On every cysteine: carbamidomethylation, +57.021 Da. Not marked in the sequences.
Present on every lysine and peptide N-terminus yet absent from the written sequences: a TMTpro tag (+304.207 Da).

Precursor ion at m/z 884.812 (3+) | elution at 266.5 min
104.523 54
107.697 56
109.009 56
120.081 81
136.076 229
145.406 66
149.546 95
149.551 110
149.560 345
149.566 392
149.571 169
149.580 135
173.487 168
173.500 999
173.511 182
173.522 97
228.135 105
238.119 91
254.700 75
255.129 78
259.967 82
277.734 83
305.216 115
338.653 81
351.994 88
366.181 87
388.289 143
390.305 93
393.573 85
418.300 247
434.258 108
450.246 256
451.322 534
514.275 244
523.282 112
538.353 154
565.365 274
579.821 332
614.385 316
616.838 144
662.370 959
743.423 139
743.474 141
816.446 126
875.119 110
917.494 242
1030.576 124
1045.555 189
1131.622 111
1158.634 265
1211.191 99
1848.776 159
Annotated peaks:
136.076: imm Y
305.216: whole tag
434.258: b(1)
451.322: y(1)
614.385: y(2)
662.370: b(3)
743.423: y(3)
816.446: b(5)
917.494: b(6)
1030.576: y(6)
1045.555: b(7)
1131.622: y(7)
1158.634: b(8)
Best candidate: EIDPGTQLYTVTSSLEYK
Chance of being right: 99%
Other candidates: none in contention
Modified residues: only the fixed ones
Theoretical neutral mass: 2651.4191 Da
Matched intensity: 35%
Bonds covered: 11 of 17
Protein's organism: Mus musculus

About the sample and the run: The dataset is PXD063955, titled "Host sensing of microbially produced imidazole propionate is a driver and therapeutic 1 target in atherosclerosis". Material from Mus musculus was analysed. The protease used was trypsin. The instrument was Orbitrap Fusion, and the fragmentation method was HCD.